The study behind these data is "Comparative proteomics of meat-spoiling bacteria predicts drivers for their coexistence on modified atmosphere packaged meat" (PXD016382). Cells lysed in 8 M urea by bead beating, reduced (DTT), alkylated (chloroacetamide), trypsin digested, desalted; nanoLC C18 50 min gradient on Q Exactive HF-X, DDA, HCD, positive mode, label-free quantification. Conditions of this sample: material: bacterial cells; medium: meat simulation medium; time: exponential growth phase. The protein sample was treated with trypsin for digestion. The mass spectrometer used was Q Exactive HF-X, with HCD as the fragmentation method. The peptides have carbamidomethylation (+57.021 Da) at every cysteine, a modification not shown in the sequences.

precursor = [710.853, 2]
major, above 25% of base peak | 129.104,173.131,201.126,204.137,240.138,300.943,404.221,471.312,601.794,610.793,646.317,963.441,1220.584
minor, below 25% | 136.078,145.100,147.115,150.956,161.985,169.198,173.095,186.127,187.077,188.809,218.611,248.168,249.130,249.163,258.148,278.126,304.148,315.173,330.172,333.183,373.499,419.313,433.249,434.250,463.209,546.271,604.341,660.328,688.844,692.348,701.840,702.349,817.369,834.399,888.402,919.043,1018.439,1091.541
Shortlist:
* TVEKEDDSLAEGK - 99%
PTMs: none
Bond coverage: 11 of 12
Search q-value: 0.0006
Precursor neutral mass: 1419.691 Da
Residues whose order the peaks leave open: S8-L9
Fragment ions:
* 129.104 = y1-H2O
* 147.115 = y1
* 173.131 = a2
* 186.127 = y2-H2O
* 201.126 = b2
* 204.137 = y2
* 240.138 = EK-H2O internal
* 258.148 = EK internal
* 315.173 = y3-H2O
* 330.172 = b3
* 333.183 = y3
* 404.221 = y4
* 546.271 = y10++
* 601.794 = y11-H2O++
* 604.341 = y6
* 610.793 = y11++
* 660.328 = y12++
* 701.840 = p-H2O++
* 702.349 = b6
* 817.369 = b7
* 834.399 = y8
* 963.441 = y9
* 1091.541 = y10
* 1220.584 = y11